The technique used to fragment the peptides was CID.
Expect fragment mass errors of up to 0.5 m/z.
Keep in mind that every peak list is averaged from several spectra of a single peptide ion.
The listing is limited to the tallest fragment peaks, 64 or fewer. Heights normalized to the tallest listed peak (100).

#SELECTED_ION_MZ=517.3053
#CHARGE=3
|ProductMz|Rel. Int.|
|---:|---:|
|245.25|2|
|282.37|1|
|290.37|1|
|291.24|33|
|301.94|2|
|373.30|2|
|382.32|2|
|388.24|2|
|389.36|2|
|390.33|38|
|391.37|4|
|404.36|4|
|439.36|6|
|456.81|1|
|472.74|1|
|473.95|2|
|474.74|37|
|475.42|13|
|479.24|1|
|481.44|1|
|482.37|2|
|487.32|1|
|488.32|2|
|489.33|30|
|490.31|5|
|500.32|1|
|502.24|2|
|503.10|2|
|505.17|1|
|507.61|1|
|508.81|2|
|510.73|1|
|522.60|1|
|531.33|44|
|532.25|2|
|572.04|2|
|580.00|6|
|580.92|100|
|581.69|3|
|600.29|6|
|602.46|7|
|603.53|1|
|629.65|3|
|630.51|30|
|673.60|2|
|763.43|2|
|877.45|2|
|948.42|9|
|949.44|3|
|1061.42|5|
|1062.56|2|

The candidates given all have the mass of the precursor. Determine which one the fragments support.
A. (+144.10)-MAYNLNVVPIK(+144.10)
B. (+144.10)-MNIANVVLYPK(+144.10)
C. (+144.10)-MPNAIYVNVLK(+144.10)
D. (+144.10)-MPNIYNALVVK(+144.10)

Answer: D

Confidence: 0.99
Peak identities: 291.24 y1 | 390.33 y2 | 489.33 y3 | 245.25 y3++ | 602.46 y4 | 301.94 y4++ | 600.29 b4 | 382.32 b5++ | 877.45 b6 | 439.36 b6++ | 948.42 b7 | 474.74 b7++ | 1061.42 b8 | 531.33 b8++ | 580.92 b9++ | 630.51 b10++ | 391.37 y2 iso1 | 490.31 y3 iso1 | 603.53 y4 iso1 | 949.44 b7 iso1 | 1062.56 b8 iso1